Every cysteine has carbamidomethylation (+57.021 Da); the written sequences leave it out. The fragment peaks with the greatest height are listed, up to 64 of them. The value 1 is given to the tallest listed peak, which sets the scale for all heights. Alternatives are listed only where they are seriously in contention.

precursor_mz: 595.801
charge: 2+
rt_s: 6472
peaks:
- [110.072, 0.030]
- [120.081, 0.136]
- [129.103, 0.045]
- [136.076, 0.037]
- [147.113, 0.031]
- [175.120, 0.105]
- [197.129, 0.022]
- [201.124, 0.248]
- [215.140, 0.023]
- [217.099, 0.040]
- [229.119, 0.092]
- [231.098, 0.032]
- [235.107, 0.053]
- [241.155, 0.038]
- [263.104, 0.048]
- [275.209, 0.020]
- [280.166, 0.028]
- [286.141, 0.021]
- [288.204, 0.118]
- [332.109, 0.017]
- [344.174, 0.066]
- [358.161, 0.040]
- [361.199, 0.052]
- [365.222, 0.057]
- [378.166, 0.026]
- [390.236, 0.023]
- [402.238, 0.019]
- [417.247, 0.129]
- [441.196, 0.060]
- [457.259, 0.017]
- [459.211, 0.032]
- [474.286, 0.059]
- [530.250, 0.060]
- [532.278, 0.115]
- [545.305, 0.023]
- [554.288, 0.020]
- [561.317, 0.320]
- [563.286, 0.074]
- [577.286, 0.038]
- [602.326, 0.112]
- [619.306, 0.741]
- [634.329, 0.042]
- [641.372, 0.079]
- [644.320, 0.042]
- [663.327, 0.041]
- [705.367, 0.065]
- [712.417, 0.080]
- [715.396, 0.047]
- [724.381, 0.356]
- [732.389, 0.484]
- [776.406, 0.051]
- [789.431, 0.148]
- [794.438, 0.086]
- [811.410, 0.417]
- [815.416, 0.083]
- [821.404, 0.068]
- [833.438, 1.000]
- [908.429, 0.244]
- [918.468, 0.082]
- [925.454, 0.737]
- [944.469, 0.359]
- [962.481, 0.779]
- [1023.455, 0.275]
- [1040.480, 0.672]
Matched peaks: 175.120 -> y1 +R | 288.204 -> y2 +L | 417.247 -> y3 +E | 532.278 -> y4 +D | 619.306 -> y5 +S | 732.389 -> y6 +I | 833.438 -> y7 +T | 962.481 -> y8 +E | 229.119 -> b2 +DL | 358.161 -> b3 +E | 459.211 -> b4 +T | 944.469 -> y8-H2O | 441.196 -> b4-H2O | 554.288 -> b5-H2O | 201.124 -> a2 | 197.129 -> TI-H2O internal | 215.140 -> TI internal | 231.098 -> ET internal | 332.109 -> SDE internal
Best hit: DLETISDELR, firm, 99%
Modifications: none
Calculated mass: 1189.5826 Da
Share of listed intensity explained: 46%
Bonds covered: 8 of 9
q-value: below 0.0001
Taxon: Toxoplasma gondii
Stretches of unproven order: D1-L2

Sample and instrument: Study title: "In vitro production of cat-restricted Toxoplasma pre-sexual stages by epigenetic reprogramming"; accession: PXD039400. Species in the dataset: Homo sapiens and Toxoplasma gondii RH. The sample: strain: RH AP2XII-1 mAID / AP2XI-2 mAID; material: infected human foreskin fibroblast cells; genotype: AP2XII-1 and AP2XI-2 conditional double knockdown (auxin-inducible degron); treatment: indole-3-acetic acid (AP2 depletion); time: 48 h; medium: DMEM with 10% fetal bovine serum. The digestion used trypsin. MS instrument: Q Exactive HF.